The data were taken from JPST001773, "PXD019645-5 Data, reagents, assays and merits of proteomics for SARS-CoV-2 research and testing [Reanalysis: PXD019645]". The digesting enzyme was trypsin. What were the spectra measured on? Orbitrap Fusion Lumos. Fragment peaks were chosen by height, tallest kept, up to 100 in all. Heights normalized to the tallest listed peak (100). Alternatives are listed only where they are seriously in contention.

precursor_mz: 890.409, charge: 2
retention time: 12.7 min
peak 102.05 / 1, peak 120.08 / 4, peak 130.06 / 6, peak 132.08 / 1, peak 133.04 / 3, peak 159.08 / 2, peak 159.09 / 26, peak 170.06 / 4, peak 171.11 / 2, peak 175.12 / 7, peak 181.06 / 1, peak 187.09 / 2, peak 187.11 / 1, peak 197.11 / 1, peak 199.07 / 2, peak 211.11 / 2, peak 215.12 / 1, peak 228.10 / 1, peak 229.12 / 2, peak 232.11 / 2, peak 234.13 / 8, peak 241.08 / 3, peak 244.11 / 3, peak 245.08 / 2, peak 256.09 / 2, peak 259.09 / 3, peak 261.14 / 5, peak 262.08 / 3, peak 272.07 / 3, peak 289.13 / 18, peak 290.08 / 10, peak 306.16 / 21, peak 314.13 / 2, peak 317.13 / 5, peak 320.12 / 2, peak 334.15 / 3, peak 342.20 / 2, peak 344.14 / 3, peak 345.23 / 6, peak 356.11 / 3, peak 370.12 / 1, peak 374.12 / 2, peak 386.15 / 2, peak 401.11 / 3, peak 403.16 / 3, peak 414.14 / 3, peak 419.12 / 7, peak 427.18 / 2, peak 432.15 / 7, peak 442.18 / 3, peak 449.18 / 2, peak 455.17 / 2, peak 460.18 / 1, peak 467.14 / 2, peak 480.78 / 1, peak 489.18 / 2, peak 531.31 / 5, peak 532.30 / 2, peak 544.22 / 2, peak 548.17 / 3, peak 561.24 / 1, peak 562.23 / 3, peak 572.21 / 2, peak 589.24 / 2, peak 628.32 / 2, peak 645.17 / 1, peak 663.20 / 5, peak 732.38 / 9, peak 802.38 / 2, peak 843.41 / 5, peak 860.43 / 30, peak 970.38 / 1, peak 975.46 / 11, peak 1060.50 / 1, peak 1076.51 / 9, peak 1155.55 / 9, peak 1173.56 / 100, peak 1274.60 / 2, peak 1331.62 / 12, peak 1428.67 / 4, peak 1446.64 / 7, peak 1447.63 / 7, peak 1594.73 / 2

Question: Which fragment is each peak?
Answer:
y10	1173.56
y7	860.43
imm(W)	159.09
a2	306.16
y12	1331.62
y8	975.46
y9	1076.51
y6	732.38
y10-H2O	1155.55
y13	1446.64
y1	175.12
y3	345.23
y4	531.31
y7-NH3	843.41
imm(F)	120.08
y13-H2O	1428.67
b2	334.15
y11	1274.60
b3	449.18
b5-H2O	589.24
internal-PTD	314.13
internal-GT	159.08
internal-GI	171.11
y5-NH3	628.32
internal-FDG	320.12

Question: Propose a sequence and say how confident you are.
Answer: WFDGTPTDQSNWGIR
Conf.: confident, 99%
Other contenders: none close

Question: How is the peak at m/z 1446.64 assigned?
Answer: The annotation at m/z 1446.64 is y13, which stands for the last 13 residues (DGTPTDQSNWGIR), charge 1+.

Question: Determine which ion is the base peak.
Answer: The ion at m/z 1173.56 is y10, corresponding to the last 10 residues (PTDQSNWGIR), charge 1+.

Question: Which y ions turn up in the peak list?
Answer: y1, y3, y4, y6, y7, y8, y9, y10, y11, y12 and y13.